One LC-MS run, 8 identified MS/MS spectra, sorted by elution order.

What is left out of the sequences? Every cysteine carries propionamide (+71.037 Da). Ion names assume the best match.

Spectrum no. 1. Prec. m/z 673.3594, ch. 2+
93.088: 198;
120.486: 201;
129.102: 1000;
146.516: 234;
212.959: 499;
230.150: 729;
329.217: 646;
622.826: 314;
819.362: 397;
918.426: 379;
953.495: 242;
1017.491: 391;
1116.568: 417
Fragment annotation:
* 819.362 = y7
* 918.426 = y8 +V
* 1017.491 = y9 +V
* 1116.568 = y10 +V
* 622.826 = y11 2+ +K
* 230.150 = b2 +TK
* 329.217 = b3 +V
* 129.102 = y1-H2O
* 953.495 = y9-CH4SO
Suggested sequence: TKVVVTM[Oxidation]EHSAK
ID confidence: fairly confident, 90%
Mods: oxidation on M7
Mass error: -2.1 ppm
Cleavages seen: 5 of 11
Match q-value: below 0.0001
Protein match: Succinyl-CoA:3-ketoacid-coenzyme A transferase (OXCT1, A0A3Q1LIX4)
Taxon: Bos taurus

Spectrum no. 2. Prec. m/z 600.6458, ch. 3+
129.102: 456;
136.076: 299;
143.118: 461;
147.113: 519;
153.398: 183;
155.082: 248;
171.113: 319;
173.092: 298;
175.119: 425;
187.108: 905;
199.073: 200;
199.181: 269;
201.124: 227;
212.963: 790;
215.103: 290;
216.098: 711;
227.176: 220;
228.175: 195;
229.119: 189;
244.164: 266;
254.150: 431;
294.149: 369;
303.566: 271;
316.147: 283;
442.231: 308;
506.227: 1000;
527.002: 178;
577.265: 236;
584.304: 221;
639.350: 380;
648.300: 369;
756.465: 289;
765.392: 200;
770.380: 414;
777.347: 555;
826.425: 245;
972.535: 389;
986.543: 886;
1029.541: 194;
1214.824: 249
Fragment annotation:
* 147.113 = y1 +K
* 294.149 = y2 +M[Oxidation]
* 506.227 = y4 +PD
* 577.265 = y5 +A
* 648.300 = y6 +A
* 777.347 = y7 +E
* 173.092 = b2 +AT
* 129.102 = y1-H2O
* 442.231 = y4-CH4SO
* 584.304 = y6-CH4SO
* 826.425 = y8-CH4SO
* 155.082 = b2-H2O
* 254.150 = b3-H2O
* 244.164 = a3
* 639.350 = int(PLQSNV)
Suggested sequence: ATVPLQSNVIEAAPDM[Oxidation]K
ID confidence: fairly confident, 90%
Mods: oxidation on M16
Mass error: +1.1 ppm
Cleavages seen: 7 of 16
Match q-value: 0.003
Protein match: DnaJ heat shock protein family (Hsp40) member C13 (DNAJC13, A0AAA9SZH0)
Taxon: Bos taurus

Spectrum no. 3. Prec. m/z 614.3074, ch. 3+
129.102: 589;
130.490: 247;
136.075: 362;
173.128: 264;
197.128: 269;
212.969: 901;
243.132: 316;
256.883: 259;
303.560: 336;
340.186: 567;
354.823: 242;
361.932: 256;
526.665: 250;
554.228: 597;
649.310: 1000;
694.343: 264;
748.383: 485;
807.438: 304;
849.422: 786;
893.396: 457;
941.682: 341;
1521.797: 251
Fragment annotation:
* 649.310 = y6
* 748.383 = y7 +V
* 849.422 = y8 +T
* 554.228 = b5
* 893.396 = b8 +PIE
* 129.102 = y1-H2O
* 340.186 = int(PIE)
* 136.075 = immonium Y
Suggested sequence: SGM[Oxidation]YVPIEVTVSTQEGK
ID confidence: fairly confident, 90%
Mods: oxidation on M3
Mass error: +4.3 ppm
Cleavages seen: 5 of 16
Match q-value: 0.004
Protein match: Gamma-glutamylcyclotransferase (GGCT, Q32LE4)
Taxon: Bos taurus

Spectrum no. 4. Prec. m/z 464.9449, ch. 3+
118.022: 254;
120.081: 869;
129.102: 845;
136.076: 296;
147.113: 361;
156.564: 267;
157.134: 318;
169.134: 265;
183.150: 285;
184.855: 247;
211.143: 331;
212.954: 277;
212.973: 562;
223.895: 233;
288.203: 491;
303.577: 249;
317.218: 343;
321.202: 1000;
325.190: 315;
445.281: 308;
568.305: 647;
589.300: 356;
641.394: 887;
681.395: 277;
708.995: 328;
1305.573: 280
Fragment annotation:
* 147.113 = y1 +K
* 317.218 = y3 +LG
* 445.281 = y4 +Q
* 641.394 = y6 +PV
* 321.202 = y6 2+
* 568.305 = b6
* 681.395 = b7 +L
* 129.102 = y1-H2O
Suggested sequence: TPNGVVLAPVQLGK
ID confidence: fairly confident, 90%
Mods: none
Mass error: -0.6 ppm
Cleavages seen: 6 of 13
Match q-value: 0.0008
Protein match: Cytoplasmic dynein 1 heavy chain 1 (DYNC1H1, E1BDX8)
Taxon: Bos taurus

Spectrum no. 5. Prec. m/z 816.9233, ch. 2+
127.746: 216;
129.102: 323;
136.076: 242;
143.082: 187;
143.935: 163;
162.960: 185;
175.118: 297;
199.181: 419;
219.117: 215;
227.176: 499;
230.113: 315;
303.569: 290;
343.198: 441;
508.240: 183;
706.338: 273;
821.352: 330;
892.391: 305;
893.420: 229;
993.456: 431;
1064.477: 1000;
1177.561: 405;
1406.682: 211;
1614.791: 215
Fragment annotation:
* 706.338 = y5
* 821.352 = y6 +D
* 892.391 = y7 +A
* 993.456 = y8 +T
* 1064.477 = y9 +A
* 1177.561 = y10 +L
* 1406.682 = y12 +TQ
* 227.176 = b2 +IL
* 129.102 = y1-H2O
* 199.181 = a2
* 230.113 = int(TQ)
* 343.198 = int(LTQ)
Suggested sequence: ILTQLATADAQCWK
ID confidence: confident, 99%
Mods: only the fixed ones
Mass error: -1.3 ppm
Cleavages seen: 7 of 13
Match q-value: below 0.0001
Protein match: Dipeptidyl peptidase 3 (DPP3, A0AAA9T7D8)
Taxon: Bos taurus

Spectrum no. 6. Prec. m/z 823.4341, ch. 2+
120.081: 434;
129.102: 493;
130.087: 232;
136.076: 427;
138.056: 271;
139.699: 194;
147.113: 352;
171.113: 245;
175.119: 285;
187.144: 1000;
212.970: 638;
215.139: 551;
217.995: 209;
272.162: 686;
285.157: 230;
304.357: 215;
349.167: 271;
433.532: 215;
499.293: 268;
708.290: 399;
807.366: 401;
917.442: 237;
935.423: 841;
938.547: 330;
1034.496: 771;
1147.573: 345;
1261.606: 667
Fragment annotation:
* 175.119 = y1 +R
* 349.167 = y2 +C
* 708.290 = y5 +ETE
* 807.366 = y6 +V
* 935.423 = y7 +Q
* 1034.496 = y8 +V
* 1147.573 = y9 +L
* 1261.606 = y10 +N
* 215.139 = b2 +TL
* 272.162 = b3 +G
* 499.293 = b5 +IN
* 187.144 = a2
* 171.113 = int(LG)
* 285.157 = int(GIN)
Suggested sequence: TLGINLVQVETECR
ID confidence: confident, 99%
Mods: only the fixed ones
Mass error: +1.9 ppm
Cleavages seen: 10 of 13
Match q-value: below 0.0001
Protein match: Coiled-coil domain-containing protein 22 (CCDC22, Q1RMI8)
Taxon: Bos taurus

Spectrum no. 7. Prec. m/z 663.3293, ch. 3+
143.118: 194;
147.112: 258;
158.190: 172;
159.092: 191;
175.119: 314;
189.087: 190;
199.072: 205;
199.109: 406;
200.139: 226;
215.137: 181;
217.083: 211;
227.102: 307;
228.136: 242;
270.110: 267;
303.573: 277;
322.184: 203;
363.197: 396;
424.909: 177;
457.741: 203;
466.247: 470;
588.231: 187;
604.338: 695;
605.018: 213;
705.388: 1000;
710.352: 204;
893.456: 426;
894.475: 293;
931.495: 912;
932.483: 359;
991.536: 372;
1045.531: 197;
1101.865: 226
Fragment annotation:
* 175.119 = y1 +R
* 363.197 = y3 +ST
* 604.338 = y6 +GAI
* 705.388 = y7 +T
* 931.495 = y9 +PE
* 466.247 = y9 2+
* 1045.531 = y10 +N
* 217.083 = b2 +DT
* 588.231 = b5 +ANW
* 457.741 = y9-NH3 2+
* 199.072 = b2-H2O
* 270.110 = b3-H2O
* 189.087 = a2
* 199.109 = int(PE-CO)
* 200.139 = int(IN-CO)
* 227.102 = int(PE)
* 228.136 = int(IN)
* 159.092 = immonium W
Suggested sequence: DTANWLEINPETGAISTR
ID confidence: fairly confident, 90%
Mods: none
Mass error: +0.7 ppm
Cleavages seen: 8 of 17
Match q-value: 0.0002
Protein match: Cadherin-1 (CDH1, Q6R8F2)
Taxon: Bos taurus

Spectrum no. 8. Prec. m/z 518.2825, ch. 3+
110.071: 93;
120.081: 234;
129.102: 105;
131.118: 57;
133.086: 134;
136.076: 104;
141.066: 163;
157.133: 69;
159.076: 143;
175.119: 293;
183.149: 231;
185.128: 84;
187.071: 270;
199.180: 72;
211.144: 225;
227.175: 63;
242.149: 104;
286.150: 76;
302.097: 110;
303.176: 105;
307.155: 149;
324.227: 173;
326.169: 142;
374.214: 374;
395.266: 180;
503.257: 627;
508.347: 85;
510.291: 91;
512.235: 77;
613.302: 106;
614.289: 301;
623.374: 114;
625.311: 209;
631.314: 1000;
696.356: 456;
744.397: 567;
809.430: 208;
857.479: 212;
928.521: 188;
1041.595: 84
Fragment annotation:
* 175.119 = y1 +R
* 303.176 = y2 +Q
* 374.214 = y3 +A
* 503.257 = y4 +E
* 631.314 = y5 +Q
* 744.397 = y6 +L
* 857.479 = y7 +L
* 928.521 = y8 +A
* 1041.595 = y9 +L
* 187.071 = b2 +AD
* 302.097 = b3 +D
* 512.235 = b5 +PL
* 625.311 = b6 +L
* 696.356 = b7 +A
* 809.430 = b8 +L
* 286.150 = y2-NH3
* 613.302 = y5-H2O
* 614.289 = y5-NH3
* 307.155 = y5-H2O 2+
* 159.076 = a2
* 157.133 = int(LA-CO)
* 183.149 = int(PL-CO)
* 185.128 = int(LA)
* 199.180 = int(LL-CO)
* 211.144 = int(PL)
* 227.175 = int(LL)
* 242.149 = int(LQ)
* 324.227 = int(PLL)
* 326.169 = int(DPL)
* 395.266 = int(PLLA)
* 508.347 = int(PLLAL)
Suggested sequence: ADDPLLALLQEAQR
ID confidence: confident, 99%
Mods: none
Mass error: -0.0 ppm
Cleavages seen: 11 of 13
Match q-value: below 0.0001
Protein match: m7GpppX diphosphatase (DCPS, Q8MJJ7)
Taxon: Bos taurus

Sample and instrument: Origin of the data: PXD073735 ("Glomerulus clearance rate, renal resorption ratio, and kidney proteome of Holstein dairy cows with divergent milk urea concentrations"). Sample source (organism): Bos taurus. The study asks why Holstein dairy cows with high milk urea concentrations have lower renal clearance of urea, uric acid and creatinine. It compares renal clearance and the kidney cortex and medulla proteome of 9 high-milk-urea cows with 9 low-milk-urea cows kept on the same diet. Experimental condition: strain: German Holstein; material: kidney cortex and medulla; medium: total mixed ration, 15% crude protein. The digest was prepared with trypsin. Spectra were acquired on Q Exactive HF.